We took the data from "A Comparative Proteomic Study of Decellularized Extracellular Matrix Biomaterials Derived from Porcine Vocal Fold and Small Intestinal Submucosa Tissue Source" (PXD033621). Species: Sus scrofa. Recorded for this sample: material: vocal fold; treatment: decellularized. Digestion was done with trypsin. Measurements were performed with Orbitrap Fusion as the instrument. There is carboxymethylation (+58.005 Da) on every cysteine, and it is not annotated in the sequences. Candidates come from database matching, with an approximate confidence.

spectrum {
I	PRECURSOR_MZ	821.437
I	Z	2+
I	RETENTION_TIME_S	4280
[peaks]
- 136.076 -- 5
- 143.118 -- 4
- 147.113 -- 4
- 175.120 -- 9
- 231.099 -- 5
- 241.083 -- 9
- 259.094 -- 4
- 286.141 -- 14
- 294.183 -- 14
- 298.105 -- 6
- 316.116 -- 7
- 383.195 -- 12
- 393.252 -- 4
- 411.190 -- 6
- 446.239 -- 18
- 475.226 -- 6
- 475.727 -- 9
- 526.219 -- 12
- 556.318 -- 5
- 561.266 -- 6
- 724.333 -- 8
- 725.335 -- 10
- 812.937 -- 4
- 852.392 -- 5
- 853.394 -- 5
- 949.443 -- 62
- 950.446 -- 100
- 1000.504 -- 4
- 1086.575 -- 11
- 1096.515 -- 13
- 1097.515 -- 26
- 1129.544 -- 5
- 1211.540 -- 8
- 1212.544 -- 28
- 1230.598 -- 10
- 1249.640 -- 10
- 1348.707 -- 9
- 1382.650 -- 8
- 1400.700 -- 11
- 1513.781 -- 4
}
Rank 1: KLGLTEEDSIYVFK
ID confidence: confident, 99%
Could also be: -
Modified residues: none
Calculated monoisotopic mass: 1640.8661 Da
Bond coverage: 9 of 13
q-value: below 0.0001
Protein: Calsequestrin (CASQ1, A0A8D0QQ55)
Location: 120-133
Species: Sus scrofa
Precursor neutral mass: 1640.859 Da
Stretches of unproven order: G3-L4, E7-I10
Fragment assignments: 147.113 = y1 | 294.183 = y2 | 393.252 = y3 | 556.318 = y4 | 1000.504 = y8 | 1129.544 = y9 | 1230.598 = y10 | 1400.700 = y12 | 1513.781 = y13 | 1086.575 = b10 | 1249.640 = b11 | 1348.707 = b12 | 812.937 = p-17^2 | 136.076 = immonium Y